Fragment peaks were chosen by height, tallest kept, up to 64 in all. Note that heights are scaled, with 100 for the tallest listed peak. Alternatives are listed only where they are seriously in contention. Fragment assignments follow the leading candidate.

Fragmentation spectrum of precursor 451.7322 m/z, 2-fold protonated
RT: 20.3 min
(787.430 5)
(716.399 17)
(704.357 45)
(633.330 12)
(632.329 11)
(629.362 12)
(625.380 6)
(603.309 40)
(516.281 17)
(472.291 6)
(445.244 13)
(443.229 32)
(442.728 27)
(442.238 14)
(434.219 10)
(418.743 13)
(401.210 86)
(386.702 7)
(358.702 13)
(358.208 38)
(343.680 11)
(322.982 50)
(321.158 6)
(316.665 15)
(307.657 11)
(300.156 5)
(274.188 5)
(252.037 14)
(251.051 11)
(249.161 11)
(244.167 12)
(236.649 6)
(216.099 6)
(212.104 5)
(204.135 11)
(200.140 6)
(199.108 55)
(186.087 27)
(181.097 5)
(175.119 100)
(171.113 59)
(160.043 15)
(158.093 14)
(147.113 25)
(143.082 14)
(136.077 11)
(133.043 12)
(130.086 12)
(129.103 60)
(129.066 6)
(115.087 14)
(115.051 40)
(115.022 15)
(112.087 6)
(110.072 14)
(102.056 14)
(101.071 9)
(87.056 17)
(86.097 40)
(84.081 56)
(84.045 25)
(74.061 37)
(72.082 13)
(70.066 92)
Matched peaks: 70.066 immonium P, 74.061 a1, 84.081 immonium K-NH3, 87.056 int GG-CO, 115.051 int GG, 129.103 y1-H2O, 130.086 y1-NH3, 147.113 y1, 171.113 a2, 181.097 b2-H2O, 199.108 b2, 204.135 y2, 212.104 int PGG, 300.156 b3, 343.680 y8-H2O 2+, 358.208 y4, 401.210 y9 2+, 442.728 precursor-H2O 2+, 445.244 y5, 516.281 y6, 603.309 y7, 704.357 y8
Suggested sequence: TPTSASPGGK (confident)
Modifications: none
Elemental formula: C37H63N11O15
Theoretical neutral mass: 901.4505 Da
Precursor error: -0.7 ppm
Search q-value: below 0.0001
From protein: MKI67 FHA domain-interacting nucleolar phosphoprotein (Nifk, Q91VE6)
Location: 299-308
Taxon: Mus musculus
Precursor neutral mass: 901.450 Da
Order not shown by the fragments: P7-G8

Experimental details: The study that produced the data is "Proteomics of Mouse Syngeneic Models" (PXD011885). Taxon: Mus musculus. Sample conditions: strain: CT26; tumor type: colorectal cancer; extract: membrane-enriched fraction. Digestion enzyme: trypsin. Acquired on Q Exactive with HCD.